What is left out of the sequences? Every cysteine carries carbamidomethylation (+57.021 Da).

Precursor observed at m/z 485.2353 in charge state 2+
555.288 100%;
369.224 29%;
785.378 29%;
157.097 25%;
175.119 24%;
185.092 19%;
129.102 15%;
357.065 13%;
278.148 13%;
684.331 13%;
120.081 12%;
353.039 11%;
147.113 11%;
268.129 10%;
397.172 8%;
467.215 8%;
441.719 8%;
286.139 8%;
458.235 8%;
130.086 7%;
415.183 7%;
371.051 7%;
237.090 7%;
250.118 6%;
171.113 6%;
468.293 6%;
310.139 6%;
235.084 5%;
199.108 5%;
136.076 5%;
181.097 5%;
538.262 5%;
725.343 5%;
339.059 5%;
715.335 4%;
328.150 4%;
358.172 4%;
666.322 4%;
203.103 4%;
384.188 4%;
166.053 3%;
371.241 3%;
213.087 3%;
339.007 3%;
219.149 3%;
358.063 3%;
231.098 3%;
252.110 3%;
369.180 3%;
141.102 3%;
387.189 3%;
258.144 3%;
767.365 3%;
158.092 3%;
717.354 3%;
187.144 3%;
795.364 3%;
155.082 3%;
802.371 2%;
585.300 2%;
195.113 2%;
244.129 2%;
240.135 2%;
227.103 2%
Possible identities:
#1 SPTEPGPER [99%]
Mods: none
Theoretical neutral mass: 968.4563 Da
Error: -0.3 ppm
Share of listed intensity explained: 61%
Backbone bonds with an ion: 6 of 8
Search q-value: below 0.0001
Source protein: Wee1-like protein kinase (WEE1, P30291)
Position in protein: 67-75
Organism: Homo sapiens
Peak labels: y1 at 175.119, y4 at 458.235, y5 at 555.288, y5^2 at 278.148, y6 at 684.331, y7 at 785.378, y8^2 at 441.719, b2 at 185.092, b3 at 286.139, b4 at 415.183, y1-17 at 158.092, y3-17 at 384.188, y5-17 at 538.262, y7-18 at 767.365, b3-18 at 268.129, b4-18 at 397.172, a2 at 157.097, a3 at 258.144, a4 at 387.189, internal-PG at 155.082, internal-PT-28 at 171.113, internal-PT-18 at 181.097, internal-PT at 199.108, internal-TE-28 at 203.103, internal-TE-18 at 213.087, internal-EP at 227.103, internal-TE at 231.098, internal-PTE-18 at 310.139, internal-PTE at 328.150

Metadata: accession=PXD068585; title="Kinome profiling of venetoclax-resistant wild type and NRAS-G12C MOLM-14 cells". Sample source (organism): Homo sapiens. Conditions of this sample: strain: MOLM-14; material: cells; genotype: NRAS G12C; extract: multiplexed kinase inhibitor bead enrichment. Cleaved with trypsin. Fragmentation: HCD; instrument: Q Exactive HF.